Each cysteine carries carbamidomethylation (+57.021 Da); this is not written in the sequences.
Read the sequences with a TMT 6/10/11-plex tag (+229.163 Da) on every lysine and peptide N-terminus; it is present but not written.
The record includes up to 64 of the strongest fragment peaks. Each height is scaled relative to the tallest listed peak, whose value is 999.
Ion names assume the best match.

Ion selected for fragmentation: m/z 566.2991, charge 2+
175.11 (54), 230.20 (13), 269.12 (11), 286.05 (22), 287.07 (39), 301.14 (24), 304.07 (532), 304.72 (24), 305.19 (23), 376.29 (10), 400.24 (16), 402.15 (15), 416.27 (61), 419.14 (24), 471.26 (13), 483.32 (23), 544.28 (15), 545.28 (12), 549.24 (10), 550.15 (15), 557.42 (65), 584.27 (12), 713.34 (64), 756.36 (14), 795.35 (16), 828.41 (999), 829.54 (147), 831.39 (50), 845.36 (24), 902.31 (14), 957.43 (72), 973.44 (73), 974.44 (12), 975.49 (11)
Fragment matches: {"y1": 175.11, "y2": 304.07, "y3": 419.14, "y7": 845.36, "b3": 483.32, "b5": 713.34, "b6": 828.41, "b7": 957.43, "y2-H2O": 286.05, "precursor-H2O^2+": 557.42, "b6 iso1": 829.54}
Call: GPVTEDER
Probability correct: 99%
Molecular formula: C44[13C]4H79N12[15N]O18 | Monoisotopic mass: 1130.5771 Da | Intensity explained: 80% | Protein: Uncharacterized protein YjgR (yjgR, P39342) | Precursor neutral mass: 1130.584 Da | Cleavage: one end was not made by the enzyme

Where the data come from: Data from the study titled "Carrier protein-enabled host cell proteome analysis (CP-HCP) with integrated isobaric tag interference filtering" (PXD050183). This sample is of Escherichia coli origin. The sample: strain: DH5-alpha; material: cell lysate digest; medium: LB broth. Peptides were produced with trypsin as the protease. Data were collected with CID fragmentation on Orbitrap Fusion. Fragment m/z values are accurate only to about 0.5.